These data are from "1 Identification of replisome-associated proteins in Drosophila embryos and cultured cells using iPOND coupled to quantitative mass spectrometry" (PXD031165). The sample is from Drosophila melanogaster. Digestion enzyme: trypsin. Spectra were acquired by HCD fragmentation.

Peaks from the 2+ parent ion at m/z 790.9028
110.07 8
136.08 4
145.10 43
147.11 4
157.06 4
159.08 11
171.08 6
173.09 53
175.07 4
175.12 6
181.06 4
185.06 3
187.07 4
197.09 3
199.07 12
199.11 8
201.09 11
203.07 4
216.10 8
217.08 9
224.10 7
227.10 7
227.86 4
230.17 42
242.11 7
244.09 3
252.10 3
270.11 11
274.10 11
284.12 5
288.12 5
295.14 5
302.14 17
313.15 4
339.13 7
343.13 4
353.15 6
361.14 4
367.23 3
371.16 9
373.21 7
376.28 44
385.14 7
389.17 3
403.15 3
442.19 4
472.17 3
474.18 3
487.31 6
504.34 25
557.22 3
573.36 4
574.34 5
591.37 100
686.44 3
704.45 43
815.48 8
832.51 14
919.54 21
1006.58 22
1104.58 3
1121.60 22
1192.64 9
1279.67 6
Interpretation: TAESADSSQISQK(tmt)
Match confidence: secure
PTMs: a TMT 6/10/11-plex tag on K13
Theoretical neutral mass: 1579.7892 Da
Error: +1.1 ppm
Explained intensity: 83%
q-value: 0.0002
Stretches of unproven order: T1-A2
Fragment ions:
145.10 a2
157.06 int SS-H2O
159.08 int SA
173.09 b2
175.07 int SS
185.06 int DS-H2O
187.07 int AD
199.07 int ES-H2O
201.09 int AE
203.07 int DS
216.10 int SQ
217.08 int ES
230.17 tag ion
270.11 int AES-H2O
274.10 int SAD
284.12 b3-H2O
288.12 int AES
302.14 b3
361.14 int SADS
371.16 b4-H2O
376.28 y1
389.17 b4
403.15 int ESAD
442.19 b5-H2O
487.31 y2-NH3
504.34 y2
557.22 b6-H2O
573.36 y3-H2O
574.34 y3-NH3
591.37 y3
686.44 y4-H2O
704.45 y4
815.48 y5-NH3
832.51 y5
919.54 y6
1006.58 y7
1104.58 y8-NH3
1121.60 y8
1192.64 y9
1279.67 y10